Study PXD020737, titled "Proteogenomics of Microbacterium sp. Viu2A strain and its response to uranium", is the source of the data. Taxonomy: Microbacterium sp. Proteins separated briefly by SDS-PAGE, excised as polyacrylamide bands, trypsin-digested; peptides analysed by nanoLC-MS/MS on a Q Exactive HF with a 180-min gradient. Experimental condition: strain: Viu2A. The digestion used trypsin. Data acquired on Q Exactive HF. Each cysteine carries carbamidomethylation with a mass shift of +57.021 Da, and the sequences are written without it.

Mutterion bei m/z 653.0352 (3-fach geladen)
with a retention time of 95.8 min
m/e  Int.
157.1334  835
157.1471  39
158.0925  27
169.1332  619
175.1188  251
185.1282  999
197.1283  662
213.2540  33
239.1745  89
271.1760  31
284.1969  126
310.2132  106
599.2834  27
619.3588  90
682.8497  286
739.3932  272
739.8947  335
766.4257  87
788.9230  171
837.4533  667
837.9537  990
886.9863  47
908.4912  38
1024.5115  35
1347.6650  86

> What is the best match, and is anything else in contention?
* ALVPVLPSREEFPYAIR	confident

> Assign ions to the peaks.
157.1334  a2
158.0925  y1-NH3
169.1332  int(VP-CO)
175.1188  y1
185.1282  b2
197.1283  int(VP)
271.1760  y2-NH3
284.1969  b3
310.2132  int(LVP)
619.3588  y5
682.8497  y11^2+
739.3932  y12^2+
739.8947  y12^2+ 13C
766.4257  y6
788.9230  y13^2+
837.4533  y14^2+
837.9537  y14^2+ 13C
886.9863  y15^2+
1024.5115  y8
1347.6650  y11-NH3

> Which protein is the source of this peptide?
Polyribonucleotide nucleotidyltransferase (pnp, A0A147F1T9, Microbacterium testaceum), residues 447 to 463 (other genes whose proteins hold it: 1).

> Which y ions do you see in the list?
y1, y5, y6, y8, y11, y12, y13, y14 and y15.

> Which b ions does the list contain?
b2 and b3.

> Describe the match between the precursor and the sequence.
Error in ppm: +0.2 (calculated m/z 653.0350).